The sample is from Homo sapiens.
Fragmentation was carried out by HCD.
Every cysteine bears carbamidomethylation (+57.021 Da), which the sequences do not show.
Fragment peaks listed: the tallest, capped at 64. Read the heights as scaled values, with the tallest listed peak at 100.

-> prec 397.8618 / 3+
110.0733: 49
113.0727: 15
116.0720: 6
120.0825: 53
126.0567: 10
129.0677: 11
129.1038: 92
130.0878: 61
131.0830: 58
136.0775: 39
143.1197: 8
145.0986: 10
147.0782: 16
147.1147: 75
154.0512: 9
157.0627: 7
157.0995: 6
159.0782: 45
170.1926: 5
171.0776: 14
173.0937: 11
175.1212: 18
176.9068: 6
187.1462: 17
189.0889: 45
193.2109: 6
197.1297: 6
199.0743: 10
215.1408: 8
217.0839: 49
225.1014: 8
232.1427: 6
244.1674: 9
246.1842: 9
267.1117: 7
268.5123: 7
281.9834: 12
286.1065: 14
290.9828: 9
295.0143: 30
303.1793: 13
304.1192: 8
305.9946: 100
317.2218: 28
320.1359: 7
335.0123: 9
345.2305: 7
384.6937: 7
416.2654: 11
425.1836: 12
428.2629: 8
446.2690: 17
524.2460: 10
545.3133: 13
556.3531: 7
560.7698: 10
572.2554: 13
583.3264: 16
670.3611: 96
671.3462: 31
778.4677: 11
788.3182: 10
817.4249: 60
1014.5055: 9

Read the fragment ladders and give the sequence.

Since the precursor at m/z 397.8618 has charge 3+, its neutral mass is 1190.564 Da.

y series, C-terminal end first, starting from the mass of water plus a proton (19.018):
y1 147.1147: +128.0969 = K
y2 246.1842: +99.0695 = V
y3 317.2218: +71.0376 = A
y4 446.2690: +129.0472 = E
y5 583.3264: +137.0574 = H
y6 670.3611: +87.0347 = S
y7 817.4249: +147.0638 = F
Interval from the last y ion to the full peptide (MH+): 374.15 = a gap of unknown composition

Result: <gap 374.15>FSHEAVK, incomplete where a mass is shown.

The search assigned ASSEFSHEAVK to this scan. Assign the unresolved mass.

374.15: ASSE, 374.144 by calculation
The peptide's calculated mass is 1190.557 Da.

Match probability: 0.99
Fragment assignments: 110.0733 -> immonium H, 120.0825 -> immonium F, 129.1038 -> y_1-H2O, 130.0878 -> y_1-NH3, 131.0830 -> a_2, 147.1147 -> y_1, 159.0782 -> b_2, 189.0889 -> internal SE-CO, 199.0743 -> internal SE-H2O, 217.0839 -> internal SE, 225.1014 -> internal SH, 246.1842 -> y_2, 267.1117 -> internal HE, 286.1065 -> internal SSE-H2O, 304.1192 -> internal SSE, 317.2218 -> y_3, 425.1836 -> internal SHEA, 446.2690 -> y_4, 560.7698 -> y_10²⁺, 583.3264 -> y_5, 670.3611 -> y_6, 817.4249 -> y_7